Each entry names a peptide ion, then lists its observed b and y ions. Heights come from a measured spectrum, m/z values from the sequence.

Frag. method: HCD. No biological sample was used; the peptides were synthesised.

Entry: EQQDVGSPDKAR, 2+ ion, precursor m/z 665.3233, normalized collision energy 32
175.1190 (0.070) y1, 246.1561 (0.030) y2, 258.1085 (0.140) b2, 365.6957 (0.030) y7++, 374.2510 (0.180) y3,
386.1670 (0.030) b3, 415.2299 (0.100) y8++, 472.7434 (0.030) y9++, 489.2780 (0.020) y4, 501.1940 (0.050) b4,
536.7727 (0.110) y10++, 586.3307 (0.280) y5, 600.2624 (0.030) b5, 600.8020 (0.040) y11++, 673.3628 (0.140) y6,
730.3842 (1.000) y7, 744.3159 (0.020) b7, 829.4526 (0.320) y8, 944.4796 (0.350) y9, 1072.5382 (0.260) y10

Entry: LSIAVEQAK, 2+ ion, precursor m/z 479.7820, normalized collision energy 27
147.1128 (0.030) y1, 201.1234 (0.550) b2, 218.1499 (0.040) y2, 287.6634 (0.010) y5++, 314.2074 (0.090) b3,
346.2085 (0.080) y3, 379.7240 (0.260) y7++, 385.2445 (0.080) b4, 423.2400 (0.010) y8++, 475.2511 (0.230) y4,
574.3195 (0.530) y5, 645.3566 (1.000) y6, 758.4407 (0.460) y7, 845.4727 (0.340) y8

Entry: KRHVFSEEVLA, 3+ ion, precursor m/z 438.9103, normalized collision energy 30
203.1390 (0.160) y2, 378.2192 (0.020) b6++, 442.7405 (0.120) b7++, 507.2618 (1.000) b8++, 521.3307 (0.040) b4,
556.7960 (0.820) b9++, 613.3380 (0.090) b10++, 668.3991 (0.040) b5, 755.4311 (0.010) b6, 884.4737 (0.020) b7,
1013.5163 (0.110) b8, 1112.5847 (0.020) b9

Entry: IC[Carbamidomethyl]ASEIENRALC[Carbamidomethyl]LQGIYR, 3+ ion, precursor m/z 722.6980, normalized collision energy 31
175.1190 (0.040) y1, 274.1220 (0.210) b2, 338.1823 (0.010) y2, 345.1591 (0.050) b3, 508.2878 (0.030) y4,
561.2337 (0.010) b5, 572.7744 (0.010) b10++, 625.3453 (0.010) y10++, 636.3464 (0.050) y5, 682.3668 (0.130) y11++,
746.8881 (0.110) y12++, 749.4304 (0.030) y6, 803.4301 (0.190) y13++, 867.9514 (0.140) y14++, 909.4611 (0.050) y7,
911.4674 (0.510) y15++, 946.9860 (1.000) y16++, 1022.5452 (0.020) y8, 1027.0013 (0.410) y17++, 1093.5823 (0.020) y9